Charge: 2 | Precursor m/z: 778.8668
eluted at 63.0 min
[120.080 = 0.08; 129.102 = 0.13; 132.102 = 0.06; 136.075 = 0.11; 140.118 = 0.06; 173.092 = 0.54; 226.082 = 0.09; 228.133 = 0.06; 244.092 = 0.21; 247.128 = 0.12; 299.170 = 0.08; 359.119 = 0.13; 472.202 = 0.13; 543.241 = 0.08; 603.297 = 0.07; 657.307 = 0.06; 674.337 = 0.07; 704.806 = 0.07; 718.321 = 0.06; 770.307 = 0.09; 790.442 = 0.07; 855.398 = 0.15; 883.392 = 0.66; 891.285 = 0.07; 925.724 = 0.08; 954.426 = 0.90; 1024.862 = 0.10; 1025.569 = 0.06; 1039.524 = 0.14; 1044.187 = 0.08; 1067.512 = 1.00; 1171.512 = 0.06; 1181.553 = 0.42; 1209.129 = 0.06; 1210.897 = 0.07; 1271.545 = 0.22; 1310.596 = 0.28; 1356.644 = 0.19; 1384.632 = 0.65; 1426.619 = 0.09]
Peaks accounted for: y1 +L = 132.102, y2 +D = 247.128, y5 +LNE = 603.297, y6 +A = 674.337, b6 = 770.307, b7 +L = 883.392, b8 +A = 954.426, b9 +L = 1067.512, b10 +N = 1181.553, b11 +E = 1310.596, y4-H2O = 472.202, y6-NH3 = 657.307, b12-NH3(2+) = 704.806, a7 = 855.398, a9 = 1039.524, internal NE-H2O = 226.082, internal LN = 228.133, internal NE = 244.092, internal ALN = 299.170, internal NED = 359.119, imm Y = 136.075
Shortlist:
* YDGRDYLALNEDL (0.50)
* YDGRDYIALNEDL (0.50)
Neutral mass: 1555.719 Da

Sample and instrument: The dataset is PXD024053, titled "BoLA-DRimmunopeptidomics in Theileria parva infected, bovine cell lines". Sample organism: Bos taurus. No digest: the peptides were measured without adding a protease.